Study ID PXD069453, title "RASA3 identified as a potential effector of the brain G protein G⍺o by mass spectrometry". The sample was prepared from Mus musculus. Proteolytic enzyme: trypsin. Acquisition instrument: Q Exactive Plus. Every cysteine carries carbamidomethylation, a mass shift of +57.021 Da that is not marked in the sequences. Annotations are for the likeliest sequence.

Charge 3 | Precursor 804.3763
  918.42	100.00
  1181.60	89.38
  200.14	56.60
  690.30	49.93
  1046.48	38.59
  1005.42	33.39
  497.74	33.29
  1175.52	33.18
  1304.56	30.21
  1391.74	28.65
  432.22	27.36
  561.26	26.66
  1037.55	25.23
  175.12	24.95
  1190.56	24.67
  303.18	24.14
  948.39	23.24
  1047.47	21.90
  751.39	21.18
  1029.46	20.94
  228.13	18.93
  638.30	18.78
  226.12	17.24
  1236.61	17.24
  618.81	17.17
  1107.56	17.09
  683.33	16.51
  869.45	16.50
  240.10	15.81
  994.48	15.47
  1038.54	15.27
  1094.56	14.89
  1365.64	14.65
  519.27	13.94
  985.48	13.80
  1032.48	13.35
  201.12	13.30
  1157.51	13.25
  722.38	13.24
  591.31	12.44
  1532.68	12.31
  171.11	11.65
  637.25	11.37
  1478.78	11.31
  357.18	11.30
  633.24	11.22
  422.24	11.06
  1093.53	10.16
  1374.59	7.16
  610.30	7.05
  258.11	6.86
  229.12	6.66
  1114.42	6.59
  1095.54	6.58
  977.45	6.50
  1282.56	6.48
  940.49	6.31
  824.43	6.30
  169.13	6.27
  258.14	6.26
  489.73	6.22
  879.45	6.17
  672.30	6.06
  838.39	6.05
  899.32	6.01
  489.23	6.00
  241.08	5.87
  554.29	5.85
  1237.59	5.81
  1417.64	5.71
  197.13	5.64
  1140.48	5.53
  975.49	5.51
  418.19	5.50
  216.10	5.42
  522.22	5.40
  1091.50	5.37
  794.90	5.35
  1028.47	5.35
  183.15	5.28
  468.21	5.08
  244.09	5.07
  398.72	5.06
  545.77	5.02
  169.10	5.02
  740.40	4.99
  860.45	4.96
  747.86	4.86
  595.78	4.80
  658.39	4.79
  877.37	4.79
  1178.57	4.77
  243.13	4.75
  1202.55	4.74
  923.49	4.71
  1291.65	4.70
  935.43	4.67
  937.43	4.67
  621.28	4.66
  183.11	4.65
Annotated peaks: 422.24 [y3+ +FQK] | 722.38 [y6+ +NSV] | 869.45 [y7+ +F] | 940.49 [y8+ +A] | 1037.55 [y9+ +P] | 519.27 [y9++] | 1094.56 [y10+ +G] | 1181.60 [y11+ +S] | 591.31 [y11++] | 633.24 [b6+] | 877.37 [b8+ +PF] | 948.39 [b9+ +A] | 1005.42 [b10+ +G] | 1374.59 [b14+] | 258.14 [y2-NH3+] | 1291.65 [y12-H2O+] | 226.12 [int AGP] | 561.26 [int CRPF]
Candidate sequences:
* GGDSCRPFAGPQSGPAFNSVFQK	0.99
PTMs: only the fixed ones
Elemental formula: C105H155N31O33S
Precursor error: -2.2 ppm
Intensity explained: 24%
Backbone bonds with an ion: 11 of 22
Organism: Mus musculus
Residues the ladder does not order: G1-R6, P7-F8, P11-Q12, N18-V20, F21-K23